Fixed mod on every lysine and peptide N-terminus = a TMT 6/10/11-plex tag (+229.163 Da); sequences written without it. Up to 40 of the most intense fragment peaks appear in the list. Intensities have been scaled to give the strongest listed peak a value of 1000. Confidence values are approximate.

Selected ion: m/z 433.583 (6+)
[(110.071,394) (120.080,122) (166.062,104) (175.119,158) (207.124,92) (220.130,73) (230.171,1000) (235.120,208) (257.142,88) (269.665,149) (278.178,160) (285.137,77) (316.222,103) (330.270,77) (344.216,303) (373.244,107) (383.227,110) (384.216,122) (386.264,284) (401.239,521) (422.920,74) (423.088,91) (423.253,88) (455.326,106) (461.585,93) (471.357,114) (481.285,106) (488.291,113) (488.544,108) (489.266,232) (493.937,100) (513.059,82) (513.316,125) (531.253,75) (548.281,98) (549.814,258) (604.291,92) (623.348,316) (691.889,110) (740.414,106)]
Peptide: NGM[Oxidation]VLKPHFHKDWQR - confident
Modifications: oxidation on M3; Theoretical neutral mass: 2595.4465 Da; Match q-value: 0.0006; Protein match: Large ribosomal subunit protein eL13 (RPL13, P26373); Residues: 6-20; Protein's organism: Homo sapiens; Order taken from the database: V4-K6, W13-Q14
Fragment matches:
| m/z | ion |
|---|---|
| 230.171 | whole tag |
| 401.239 | b2 |
| 110.071 | Imm-H |
| 623.348 | y7^2 |
| 344.216 | b1 |
| 549.814 | y6^2 |
| 489.266 | y3 |
| 235.120 | int PH |
| 175.119 | y1 |
| 120.080 | Imm-F |
| 384.216 | b2-17 |
| 471.357 | int LK |
| 383.227 | b2-18 |
| 691.889 | y8^2 |
| 373.244 | a2 |
| 481.285 | y5^2 |
| 740.414 | y9^2 |
| 455.326 | int KP |
| 316.222 | a1 |
| 493.937 | y9^3 |
| 548.281 | b3 |
| 461.585 | y8^3 |
| 604.291 | y4 |
| 423.088 | parent-64^6 13C |
| 257.142 | int HF-28 |
| 423.253 | parent-64^6 13C2 |
| 285.137 | int HF |
| 531.253 | b3-17 |
| 422.920 | parent-64^6 |

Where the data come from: The study covers Homo sapiens and Rattus norvegicus. Digestion protease: Arg-C. Instrument: Orbitrap Fusion Lumos; fragmentation: HCD.